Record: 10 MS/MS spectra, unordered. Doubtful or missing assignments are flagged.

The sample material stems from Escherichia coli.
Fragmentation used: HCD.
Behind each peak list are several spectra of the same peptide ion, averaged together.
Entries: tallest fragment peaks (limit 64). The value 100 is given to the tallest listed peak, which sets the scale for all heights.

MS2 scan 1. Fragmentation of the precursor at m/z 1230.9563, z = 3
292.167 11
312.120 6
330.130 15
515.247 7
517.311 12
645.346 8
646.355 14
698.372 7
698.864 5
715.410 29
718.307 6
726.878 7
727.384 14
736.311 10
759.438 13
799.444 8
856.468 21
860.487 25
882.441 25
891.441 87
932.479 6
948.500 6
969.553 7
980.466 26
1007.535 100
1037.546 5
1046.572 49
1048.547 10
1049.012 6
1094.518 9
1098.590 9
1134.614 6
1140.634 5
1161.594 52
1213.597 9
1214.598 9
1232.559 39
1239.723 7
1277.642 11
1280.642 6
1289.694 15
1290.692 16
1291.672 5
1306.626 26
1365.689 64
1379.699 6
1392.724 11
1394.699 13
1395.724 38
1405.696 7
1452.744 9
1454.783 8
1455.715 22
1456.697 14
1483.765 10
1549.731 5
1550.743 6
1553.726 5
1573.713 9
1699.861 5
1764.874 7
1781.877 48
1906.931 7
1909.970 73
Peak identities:
799.444: y(7)
856.468: y(8) +G
969.553: y(9) +L
1098.590: y(10) +E
1395.724: y(13) +PAE
698.372: y(13)(2+)
1909.970: y(18)
1781.877: b(14)
891.441: b(14)(2+)
1280.642: y(12)-18
1048.547: b(9)-64
1094.518: b(9)-18
1764.874: b(14)-17
882.441: b(14)-18(2+)
312.120: int. AEE-18
330.130: int. AEE
698.864: y(13)(2+) M+1
Assignment: Q(pyro)ELDNRLM(ox)IIDWVRDTINAPAEELGPSQLAQR (about even, 60%)

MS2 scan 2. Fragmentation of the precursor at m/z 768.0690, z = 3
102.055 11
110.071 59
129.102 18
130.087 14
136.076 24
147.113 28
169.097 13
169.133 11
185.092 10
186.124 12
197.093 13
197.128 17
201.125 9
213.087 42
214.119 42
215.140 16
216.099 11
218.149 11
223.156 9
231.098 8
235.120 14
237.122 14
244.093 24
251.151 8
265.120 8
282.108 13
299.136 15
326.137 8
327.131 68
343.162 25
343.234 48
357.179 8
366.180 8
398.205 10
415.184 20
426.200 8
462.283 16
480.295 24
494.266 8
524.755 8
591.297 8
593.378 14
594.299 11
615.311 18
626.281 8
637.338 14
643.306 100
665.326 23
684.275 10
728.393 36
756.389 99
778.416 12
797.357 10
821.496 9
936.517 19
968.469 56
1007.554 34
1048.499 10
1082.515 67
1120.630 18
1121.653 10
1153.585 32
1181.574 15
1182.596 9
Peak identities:
147.113: y(1) +K
343.234: y(3) +PV
480.295: y(4) +H
593.378: y(5) +I
821.496: y(7) +LD
936.517: y(8) +D
1007.554: y(9) +A
1120.630: y(10) +I
643.306: b(5)
756.389: b(6) +I
968.469: b(8) +PD
129.102: y(1)-18
130.087: y(1)-17
462.283: y(4)-18
626.281: b(5)-17
615.311: a(5)
728.393: a(6)
366.180: int. DIH
415.184: int. ADLD
102.055: E immonium
110.071: H immonium
Assignment: RDLEEIPDN(deam)VIADLDIHPVK (almost certain, 99%)
Theoretical neutral mass: 2301.1852 Da; Protein's organism: Escherichia coli; Order not fixed by the main ion series: R1-E5, P7-D8, N9-V10, L14-D15, P18-V19

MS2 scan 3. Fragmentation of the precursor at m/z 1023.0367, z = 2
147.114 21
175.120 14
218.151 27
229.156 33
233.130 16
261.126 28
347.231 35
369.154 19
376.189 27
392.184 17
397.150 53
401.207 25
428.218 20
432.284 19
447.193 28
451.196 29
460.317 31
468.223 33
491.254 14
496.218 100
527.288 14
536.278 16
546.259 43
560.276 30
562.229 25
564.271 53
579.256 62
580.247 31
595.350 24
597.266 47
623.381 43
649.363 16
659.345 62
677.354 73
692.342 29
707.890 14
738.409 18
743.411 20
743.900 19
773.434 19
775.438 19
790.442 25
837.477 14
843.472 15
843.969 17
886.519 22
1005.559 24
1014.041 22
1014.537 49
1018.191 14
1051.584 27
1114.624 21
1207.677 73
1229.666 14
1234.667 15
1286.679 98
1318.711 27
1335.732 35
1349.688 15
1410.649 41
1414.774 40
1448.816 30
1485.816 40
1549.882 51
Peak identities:
147.114: y(1) +K
218.151: y(2) +A
432.284: y(4) +TL
595.350: y(5) +Y
1051.584: y(9)
1207.677: y(11) +GV
1335.732: y(12) +Q
1448.816: y(13) +L
1549.882: y(14) +T
775.438: y(14)(2+)
397.150: b(4)
496.218: b(5) +V
597.266: b(6) +T
1318.711: y(12)-17
579.256: b(6)-18
692.342: b(7)-18
369.154: a(4)
468.223: a(5)
1014.041: prec-18(2+)
1014.537: prec-17(2+)
Assignment: Q(pyro)GNNVTLQGVNDKVYTLAK (almost certain, 99%)
Theoretical neutral mass: 2044.0589 Da; Protein's organism: Escherichia coli; Order not fixed by the main ion series: Q1-N4, G9-V10, N11-V14, T16-L17

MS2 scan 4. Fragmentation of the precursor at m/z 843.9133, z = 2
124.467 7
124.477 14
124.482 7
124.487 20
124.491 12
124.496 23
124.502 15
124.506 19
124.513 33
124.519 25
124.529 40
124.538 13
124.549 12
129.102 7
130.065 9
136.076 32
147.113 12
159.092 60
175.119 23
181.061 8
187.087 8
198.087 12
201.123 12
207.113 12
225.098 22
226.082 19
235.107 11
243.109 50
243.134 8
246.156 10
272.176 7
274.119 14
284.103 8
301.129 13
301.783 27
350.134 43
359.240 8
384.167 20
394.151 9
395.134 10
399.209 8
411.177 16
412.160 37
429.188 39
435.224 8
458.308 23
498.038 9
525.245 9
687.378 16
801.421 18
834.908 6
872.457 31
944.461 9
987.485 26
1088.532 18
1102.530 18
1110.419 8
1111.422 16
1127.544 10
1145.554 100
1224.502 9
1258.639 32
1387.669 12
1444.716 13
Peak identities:
175.119: y(1) +R
246.156: y(2) +A
359.240: y(3) +L
458.308: y(4) +V
687.378: y(7) +GGD
801.421: y(8) +N
872.457: y(9) +A
987.485: y(10) +D
1088.532: y(11) +T
1145.554: y(12) +G
1258.639: y(13) +L
1444.716: y(14) +W
243.109: b(2) +QN
429.188: b(3) +W
1127.544: y(12)-18
225.098: b(2)-18
226.082: b(2)-17
411.177: b(3)-18
412.160: b(3)-17
525.245: b(4)-17
834.908: prec-18(2+)
301.129: int. NW
159.092: W immonium
Assignment: QNWLGTDANGGDVLAR (almost certain, 99%)
Theoretical neutral mass: 1685.8121 Da; Protein's organism: Escherichia coli; Order not fixed by the main ion series: Q1-N2, G10-D12

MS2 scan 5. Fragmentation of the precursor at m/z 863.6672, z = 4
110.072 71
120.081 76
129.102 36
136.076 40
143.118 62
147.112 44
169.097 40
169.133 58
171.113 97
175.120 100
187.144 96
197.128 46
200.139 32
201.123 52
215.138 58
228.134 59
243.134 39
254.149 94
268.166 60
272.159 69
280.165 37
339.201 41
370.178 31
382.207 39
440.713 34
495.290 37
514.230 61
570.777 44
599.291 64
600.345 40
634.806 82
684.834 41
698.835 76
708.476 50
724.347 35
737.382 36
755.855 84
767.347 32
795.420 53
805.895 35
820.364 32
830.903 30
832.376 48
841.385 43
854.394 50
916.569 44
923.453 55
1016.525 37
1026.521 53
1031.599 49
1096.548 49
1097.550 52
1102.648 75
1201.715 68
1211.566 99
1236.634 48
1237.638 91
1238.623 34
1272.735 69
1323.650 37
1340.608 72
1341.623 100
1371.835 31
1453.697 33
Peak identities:
147.112: y(1) +K
737.382: y(7)
923.453: y(9) +GE
767.347: b(7)
440.713: b(8)(2+) +I
514.230: b(9)(2+) +M(ox)
570.777: b(10)(2+) +L
599.291: b(11)(2+) +G
634.806: b(12)(2+) +A
698.835: b(13)(2+) +Q
755.855: b(14)(2+) +N
129.102: y(1)-18
684.834: y(14)-18(2+)
854.394: b(16)-17(2+)
1096.548: b(21)-18(2+)
110.072: H immonium
120.081: F immonium
Assignment: REAEGSHIM(ox)LGAQNVDLN(deam)LSGAFTGETSAAM(ox)LK (more likely than not, 75%); else REAEGSHIM(ox)LGAQN(deam)VDLNLSGAFTGETSAAM(ox)LK (less likely, 15%)
Protein's organism: Escherichia coli

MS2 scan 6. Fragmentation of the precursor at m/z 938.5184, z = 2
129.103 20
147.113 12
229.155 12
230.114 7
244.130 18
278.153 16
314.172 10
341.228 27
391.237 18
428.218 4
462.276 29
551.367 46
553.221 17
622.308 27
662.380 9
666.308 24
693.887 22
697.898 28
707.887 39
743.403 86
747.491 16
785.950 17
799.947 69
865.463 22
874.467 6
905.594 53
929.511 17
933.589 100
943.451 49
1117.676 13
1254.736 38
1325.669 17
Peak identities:
147.113: y(1) +K
278.153: y(2) +M
391.237: y(3) +L
462.276: y(4) +A
622.308: y(5) +C(cam)
943.451: y(8) +PSH
1325.669: y(12)
341.228: b(3) +RAL
551.367: b(5) +PL
747.491: b(7) +PV
933.589: b(9) +SV
1117.676: b(11) +PS
1254.736: b(12) +H
707.887: b(13)(2+) +C(cam)
743.403: b(14)(2+) +A
799.947: b(15)(2+) +L
865.463: b(16)(2+) +M
129.103: y(1)-18
905.594: a(9)
929.511: prec-18(2+)
553.221: int. PSHC(cam)A
666.308: int. PSHC(cam)AL
Assignment: RALPLPVSVPSHC(cam)ALMK (almost certain, 99%)
Theoretical neutral mass: 1875.0223 Da; Protein's organism: Escherichia coli; Order not fixed by the main ion series: R1-L3, P4-L5, P6-V7, S8-V9, P10-S11

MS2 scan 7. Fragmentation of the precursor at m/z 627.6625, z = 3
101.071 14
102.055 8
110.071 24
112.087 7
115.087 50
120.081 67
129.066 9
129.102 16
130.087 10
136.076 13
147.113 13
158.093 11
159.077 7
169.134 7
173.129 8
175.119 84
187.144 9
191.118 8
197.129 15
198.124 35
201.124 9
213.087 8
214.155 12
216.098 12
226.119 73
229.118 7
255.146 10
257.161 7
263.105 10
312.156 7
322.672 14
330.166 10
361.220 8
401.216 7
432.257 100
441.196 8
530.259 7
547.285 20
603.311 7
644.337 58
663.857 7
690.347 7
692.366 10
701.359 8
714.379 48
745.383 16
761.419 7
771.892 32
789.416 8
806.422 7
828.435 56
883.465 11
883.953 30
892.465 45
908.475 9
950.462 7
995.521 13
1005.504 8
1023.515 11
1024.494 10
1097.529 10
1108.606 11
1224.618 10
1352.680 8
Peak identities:
175.119: y(1) +R
361.220: y(3) +SV
432.257: y(4) +A
547.285: y(5) +D
644.337: y(6) +P
322.672: y(6)(2+)
745.383: y(7) +T
771.892: y(14)(2+)
828.435: y(15)(2+) +I
892.465: y(16)(2+) +Q
226.119: b(2) +PQ
690.347: b(6)
789.416: b(7) +V
1023.515: b(9) +FS
158.093: y(1)-17
257.161: y(2)-17
530.259: y(5)-17
883.465: y(16)-18(2+)
883.953: y(16)-17(2+)
1005.504: b(9)-18
198.124: a(2)
761.419: a(7)
995.521: a(9)
159.077: int. AS
173.129: int. SI-28
201.124: int. SI
213.087: int. PD
101.071: Q immonium
112.087: R-17 immonium
120.081: F immonium
Assignment: PQIDTLVFSITPDASVR with a sodium ion in place of a proton (+21.982 Da); the site is not settled (almost certain, 99%)
Protein's organism: Escherichia coli

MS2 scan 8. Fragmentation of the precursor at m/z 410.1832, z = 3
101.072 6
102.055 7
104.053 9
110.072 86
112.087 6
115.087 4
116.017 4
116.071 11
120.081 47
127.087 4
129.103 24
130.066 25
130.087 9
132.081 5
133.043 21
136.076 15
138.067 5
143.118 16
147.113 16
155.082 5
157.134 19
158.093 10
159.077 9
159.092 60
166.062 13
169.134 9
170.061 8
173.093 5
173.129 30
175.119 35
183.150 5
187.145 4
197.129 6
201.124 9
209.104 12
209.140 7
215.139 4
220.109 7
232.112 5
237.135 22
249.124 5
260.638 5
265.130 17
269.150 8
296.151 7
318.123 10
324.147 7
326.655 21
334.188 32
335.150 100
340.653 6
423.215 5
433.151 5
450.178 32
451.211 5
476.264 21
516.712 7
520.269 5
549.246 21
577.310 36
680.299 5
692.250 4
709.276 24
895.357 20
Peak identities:
175.119: y(1) +R
335.150: y(2) +C(cam)
450.178: y(3) +D
549.246: y(4) +V
709.276: y(5) +C(cam)
895.357: y(6) +W
516.712: y(7)(2+) +H
197.129: b(2) +PV
334.188: b(3) +H
520.269: b(4) +W
260.638: b(4)(2+)
680.299: b(5) +C(cam)
340.653: b(5)(2+)
158.093: y(1)-17
318.123: y(2)-17
433.151: y(3)-17
692.250: y(5)-17
169.134: a(2)
209.140: int. VH-28
237.135: int. VH
296.151: int. HW-28
324.147: int. HW
423.215: int. VHW
110.072: H immonium
112.087: R-17 immonium
133.043: C(cam) immonium
159.092: W immonium
Assignment: PVHWC(cam)VDC(cam)R (almost certain, 99%)
Theoretical neutral mass: 1227.5277 Da; Protein's organism: Escherichia coli; Order not fixed by the main ion series: P1-V2

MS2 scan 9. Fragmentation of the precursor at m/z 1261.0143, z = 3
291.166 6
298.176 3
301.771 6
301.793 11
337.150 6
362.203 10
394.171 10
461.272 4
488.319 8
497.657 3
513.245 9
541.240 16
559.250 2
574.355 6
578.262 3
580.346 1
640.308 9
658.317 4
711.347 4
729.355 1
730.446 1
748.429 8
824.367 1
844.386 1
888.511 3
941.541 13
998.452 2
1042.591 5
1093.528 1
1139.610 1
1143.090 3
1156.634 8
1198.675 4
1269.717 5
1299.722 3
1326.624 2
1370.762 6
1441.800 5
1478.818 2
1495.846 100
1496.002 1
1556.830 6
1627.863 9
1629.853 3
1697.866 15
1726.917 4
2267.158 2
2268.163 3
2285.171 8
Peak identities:
291.166: y(3) +SGK
362.203: y(4) +A
461.272: y(5) +V
574.355: y(6) +L
730.446: y(8) +GV
941.541: y(10) +PN
1042.591: y(11) +T
1156.634: y(12) +N
1269.717: y(13) +I
1370.762: y(14) +T
1441.800: y(15) +A
1556.830: y(16) +D
1627.863: y(17) +A
1726.917: y(18) +V
2285.171: y(23)
1143.090: y(23)(2+)
1139.610: y(12)-17
2267.158: y(23)-18
2268.163: y(23)-17
580.346: int. PNGVLV
Assignment: QTHLIN(deam)PHIILSKEPQGFVADATINTPNGVLVASGK (highly likely, 90%)
Theoretical neutral mass: 3780.0210 Da; Protein's organism: Escherichia coli; Order not fixed by the main ion series: Q1-K13, E14-F18, P27-N28, G29-V30, S34-K36

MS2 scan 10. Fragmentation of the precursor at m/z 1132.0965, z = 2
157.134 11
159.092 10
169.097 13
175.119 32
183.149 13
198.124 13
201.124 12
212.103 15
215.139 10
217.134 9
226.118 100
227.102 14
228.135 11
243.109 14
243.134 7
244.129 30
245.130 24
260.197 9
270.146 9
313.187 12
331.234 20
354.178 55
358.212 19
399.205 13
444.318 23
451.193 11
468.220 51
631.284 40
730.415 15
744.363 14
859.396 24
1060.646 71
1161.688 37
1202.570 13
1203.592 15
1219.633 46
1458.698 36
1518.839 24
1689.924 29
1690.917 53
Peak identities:
260.197: y(2) +IK
331.234: y(3) +A
444.318: y(4) +L
1060.646: y(10)
1161.688: y(11) +T
1518.839: y(14) +DEL
226.118: b(2) +PQ
354.178: b(3) +Q
451.193: b(4)-18
198.124: a(2)
270.146: int. TPA
Assignment: PQQN(deam)YLDELTPAFTSLLAIK (highly likely, 90%)
Theoretical neutral mass: 2262.1784 Da; Protein's organism: Escherichia coli; Order not fixed by the main ion series: P1-Q2, N4-L6, D7-L9, P11-L16, I19-K20